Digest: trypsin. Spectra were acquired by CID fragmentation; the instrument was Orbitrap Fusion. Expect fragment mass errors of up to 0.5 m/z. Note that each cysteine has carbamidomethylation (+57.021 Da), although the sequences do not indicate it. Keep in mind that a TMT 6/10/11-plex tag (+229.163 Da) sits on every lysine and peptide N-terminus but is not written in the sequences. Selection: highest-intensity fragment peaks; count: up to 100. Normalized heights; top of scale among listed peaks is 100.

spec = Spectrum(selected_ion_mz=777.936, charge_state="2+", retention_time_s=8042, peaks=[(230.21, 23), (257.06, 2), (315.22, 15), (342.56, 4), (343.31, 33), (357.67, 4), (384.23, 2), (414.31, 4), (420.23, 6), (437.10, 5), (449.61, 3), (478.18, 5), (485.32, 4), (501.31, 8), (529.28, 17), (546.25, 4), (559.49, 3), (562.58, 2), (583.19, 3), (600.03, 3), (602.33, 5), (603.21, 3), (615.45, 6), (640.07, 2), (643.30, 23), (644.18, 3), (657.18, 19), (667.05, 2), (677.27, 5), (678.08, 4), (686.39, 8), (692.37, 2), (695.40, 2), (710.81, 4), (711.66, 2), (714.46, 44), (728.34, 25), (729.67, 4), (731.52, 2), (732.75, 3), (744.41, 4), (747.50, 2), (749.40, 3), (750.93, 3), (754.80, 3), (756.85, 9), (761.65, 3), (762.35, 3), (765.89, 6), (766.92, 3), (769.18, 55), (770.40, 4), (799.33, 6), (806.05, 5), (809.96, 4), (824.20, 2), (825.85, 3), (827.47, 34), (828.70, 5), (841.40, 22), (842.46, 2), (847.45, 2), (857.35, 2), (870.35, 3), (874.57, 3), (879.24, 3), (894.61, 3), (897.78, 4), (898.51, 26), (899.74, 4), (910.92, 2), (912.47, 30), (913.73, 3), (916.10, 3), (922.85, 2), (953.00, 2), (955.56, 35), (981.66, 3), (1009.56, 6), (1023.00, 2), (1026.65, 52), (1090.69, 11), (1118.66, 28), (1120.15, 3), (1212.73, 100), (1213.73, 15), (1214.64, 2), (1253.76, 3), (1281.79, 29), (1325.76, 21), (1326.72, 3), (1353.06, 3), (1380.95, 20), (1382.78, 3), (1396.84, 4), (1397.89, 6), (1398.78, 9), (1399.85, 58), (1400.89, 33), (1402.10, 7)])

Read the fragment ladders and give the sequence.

The neutral mass of the precursor (m/z 777.936, 2+) is 1553.857 Da.

y ladder from the C-terminus, baseline water + proton = 19.018:
y ion 437.10: +418.08 = a stretch of undetermined residues
y ion 657.18: +220.08 = possibly G + Y
y ion 728.34: +71.16 = A
y ion 841.40: +113.06 = L/I
y ion 912.47: +71.07 = A
y ion 1026.65: +114.18 = N
y ion 1212.73: +186.08 = W
From the last y ion to the whole peptide (MH+): 342.13 = L/I with the terminal +229.16

b ions: N-terminus first, starting mass one proton (1.007):
b1 343.31: +342.30 = L/I with the terminal +229.16
b2 529.28: +185.97 = W
b3 643.30: +114.02 = N
b4 714.46: +71.16 = A
b5 827.47: +113.01 = L/I
b6 898.51: +71.04 = A
b7 955.56: +57.05 = G
b8 1118.66: +163.10 = Y
b9 1281.79: +163.13 = Y
b10 1380.95: +99.16 = V
The gap from the last b ion to the whole peptide (MH+, less water) is 155.90, which corresponds to R

Match = LWNALAGYYVR, mass (calc.) = 1553.856 Da. The mass differences alone cannot distinguish L from I.

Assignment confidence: 99%
Assigned peaks: 315.22 -> a1, 343.31 -> b1, 420.23 -> y3-NH3, 437.10 -> y3, 501.31 -> a2, 529.28 -> b2, 615.45 -> a3, 643.30 -> b3, 644.18 -> b3 13C, 657.18 -> y5, 686.39 -> a4, 714.46 -> b4, 728.34 -> y6, 769.18 -> precursor-H2O²⁺, 827.47 -> b5, 841.40 -> y7, 842.46 -> y7 13C, 898.51 -> b6, 912.47 -> y8, 955.56 -> b7, 1009.56 -> y9-NH3, 1026.65 -> y9, 1090.69 -> a8, 1118.66 -> b8, 1212.73 -> y10, 1213.73 -> y10 13C, 1281.79 -> b9, 1380.95 -> b10